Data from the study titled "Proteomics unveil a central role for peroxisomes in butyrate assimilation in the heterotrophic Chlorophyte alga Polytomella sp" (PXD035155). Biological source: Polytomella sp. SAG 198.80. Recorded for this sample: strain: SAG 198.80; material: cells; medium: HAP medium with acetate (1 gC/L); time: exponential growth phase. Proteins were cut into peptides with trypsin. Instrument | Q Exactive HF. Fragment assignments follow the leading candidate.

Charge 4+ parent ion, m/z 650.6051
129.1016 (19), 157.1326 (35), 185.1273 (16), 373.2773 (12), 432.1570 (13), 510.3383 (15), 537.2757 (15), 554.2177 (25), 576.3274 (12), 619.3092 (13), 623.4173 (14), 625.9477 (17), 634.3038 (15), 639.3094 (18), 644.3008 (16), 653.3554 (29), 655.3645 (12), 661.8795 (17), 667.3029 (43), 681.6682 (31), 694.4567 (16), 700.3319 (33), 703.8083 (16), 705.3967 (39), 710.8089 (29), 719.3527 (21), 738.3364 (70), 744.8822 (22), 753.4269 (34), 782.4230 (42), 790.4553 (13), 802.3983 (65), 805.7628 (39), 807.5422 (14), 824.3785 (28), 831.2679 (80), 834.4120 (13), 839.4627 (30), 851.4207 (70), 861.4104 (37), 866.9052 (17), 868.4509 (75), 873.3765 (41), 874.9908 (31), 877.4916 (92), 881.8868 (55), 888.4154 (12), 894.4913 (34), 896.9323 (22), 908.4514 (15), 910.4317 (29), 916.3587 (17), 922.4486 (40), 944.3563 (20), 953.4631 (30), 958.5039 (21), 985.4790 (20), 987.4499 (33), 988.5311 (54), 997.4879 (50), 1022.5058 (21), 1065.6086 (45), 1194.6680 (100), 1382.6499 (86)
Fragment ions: 373.2773 [y3 +LIK], 510.3383 [y4 +H], 623.4173 [y5 +L], 694.4567 [y6 +A], 807.5422 [y7 +L], 1065.6086 [y9 +EE], 1194.6680 [y10 +E], 661.8795 [y11++ +K], 839.4627 [y15++], 874.9908 [y16++ +A], 705.3967 [y19+++ +HDI], 805.7628 [y22+++ +AET], 185.1273 [b2 +AL], 738.3364 [b7], 851.4207 [b8 +I], 922.4486 [b9 +A], 896.9323 [b17++], 953.4631 [b18++ +L], 129.1016 [y1-H2O], 888.4154 [b17-NH3++], 157.1326 [a2]
Sequence: ALAETHDIALGNAKEEELALHLIK - high
Calculated mass: 2598.4017 Da; Bonds covered: 13 of 23; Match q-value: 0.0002; Neutral mass: 2598.391 Da